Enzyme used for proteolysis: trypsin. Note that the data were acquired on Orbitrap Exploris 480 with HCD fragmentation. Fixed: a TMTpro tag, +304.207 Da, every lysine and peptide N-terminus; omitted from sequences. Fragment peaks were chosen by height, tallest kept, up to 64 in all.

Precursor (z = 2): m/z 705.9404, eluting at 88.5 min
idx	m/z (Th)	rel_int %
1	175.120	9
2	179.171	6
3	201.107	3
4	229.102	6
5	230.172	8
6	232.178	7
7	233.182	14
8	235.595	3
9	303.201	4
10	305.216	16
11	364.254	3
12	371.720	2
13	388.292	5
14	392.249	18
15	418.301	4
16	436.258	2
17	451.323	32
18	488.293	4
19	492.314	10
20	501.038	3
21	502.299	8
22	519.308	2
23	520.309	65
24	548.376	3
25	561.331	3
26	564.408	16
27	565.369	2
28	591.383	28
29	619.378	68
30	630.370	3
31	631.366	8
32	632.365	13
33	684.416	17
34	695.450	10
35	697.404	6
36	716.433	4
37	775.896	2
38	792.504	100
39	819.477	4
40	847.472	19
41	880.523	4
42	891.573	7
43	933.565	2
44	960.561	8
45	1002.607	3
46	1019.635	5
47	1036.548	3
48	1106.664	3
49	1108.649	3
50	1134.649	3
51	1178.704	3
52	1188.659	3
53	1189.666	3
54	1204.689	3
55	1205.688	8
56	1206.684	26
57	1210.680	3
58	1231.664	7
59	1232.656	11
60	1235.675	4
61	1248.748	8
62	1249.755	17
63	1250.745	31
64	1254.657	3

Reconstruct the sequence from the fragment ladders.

Taking the precursor at m/z 705.9404 with its charge of 2+, we get a neutral mass of 1409.866 Da.

Here is the y series, read from the C-terminus and starting from water plus a proton (19.018):
y1 451.323: +432.305 = K(+304.21)
y2 564.408: +113.085 = L/I
y3 695.450: +131.042 = M
y4 792.504: +97.054 = P
y5 891.573: +99.069 = V
y6 1019.635: +128.062 = Q
Going from the last y ion to the whole peptide (MH+): 391.24 = S with the terminal +304.21

b-ion ladder, read starting at the N-terminus, from a single proton (1.007):
b1 392.249: +391.242 = S with the terminal +304.21
b2 520.309: +128.060 = Q
b3 619.378: +99.069 = V
b4 716.433: +97.055 = P
b5 847.472: +131.039 = M
b6 960.561: +113.089 = L/I
Mass difference, last b ion to MH+ minus H2O: 432.30 = K(+304.21)

Answer: the peptide is SQVPMIK, with calculated mass 1409.856 Da. The mass differences alone cannot distinguish L from I.

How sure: 0.99
Ions assigned: 201.107 [int. PM-CO], 229.102 [int. PM], 305.216 [cleaved tag], 364.254 [a1+], 392.249 [b1+], 451.323 [y1+], 492.314 [a2+], 502.299 [b2-H2O+], 520.309 [b2+], 564.408 [y2+], 591.383 [a3+], 619.378 [b3+], 695.450 [y3+], 716.433 [b4+], 792.504 [y4+], 819.477 [a5+], 847.472 [b5+], 891.573 [y5+], 960.561 [b6+], 1002.607 [y6-NH3+], 1019.635 [y6+]